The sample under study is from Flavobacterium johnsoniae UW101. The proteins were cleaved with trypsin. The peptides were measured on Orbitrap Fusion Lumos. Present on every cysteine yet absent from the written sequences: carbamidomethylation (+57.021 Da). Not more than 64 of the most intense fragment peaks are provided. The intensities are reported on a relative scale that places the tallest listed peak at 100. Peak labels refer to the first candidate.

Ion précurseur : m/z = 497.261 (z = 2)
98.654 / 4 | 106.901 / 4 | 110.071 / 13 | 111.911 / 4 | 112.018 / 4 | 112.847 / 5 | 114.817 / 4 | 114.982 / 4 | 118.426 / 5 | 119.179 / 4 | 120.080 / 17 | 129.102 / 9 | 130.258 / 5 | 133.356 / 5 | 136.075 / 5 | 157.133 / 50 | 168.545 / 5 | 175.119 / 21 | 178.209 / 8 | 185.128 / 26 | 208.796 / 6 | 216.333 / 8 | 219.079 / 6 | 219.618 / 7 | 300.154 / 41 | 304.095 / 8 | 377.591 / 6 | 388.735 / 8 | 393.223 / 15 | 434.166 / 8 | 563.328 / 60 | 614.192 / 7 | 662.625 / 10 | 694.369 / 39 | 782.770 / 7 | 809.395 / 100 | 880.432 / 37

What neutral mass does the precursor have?
992.507 Da, obtained as 2 × (m/z − 1.00728).

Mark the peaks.
175.119 is y1 | 393.223 is y3 | 563.328 is y5 | 694.369 is y6 | 809.395 is y7 | 880.432 is y8 | 185.128 is b2 | 300.154 is b3 | 157.133 is a2 | 304.095 is internal DMG | 120.080 is immonium F

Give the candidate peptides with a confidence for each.
#1 LADMGIAFR - high

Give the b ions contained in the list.
b2 and b3.

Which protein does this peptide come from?
beta-N-acetylhexosaminidase (Fjoh_4808, A5FAG5), residues 516 to 524.

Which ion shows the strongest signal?
The peak at m/z 809.395 belongs to y7, i.e. the last 7 residues (DMGIAFR), charge 1+.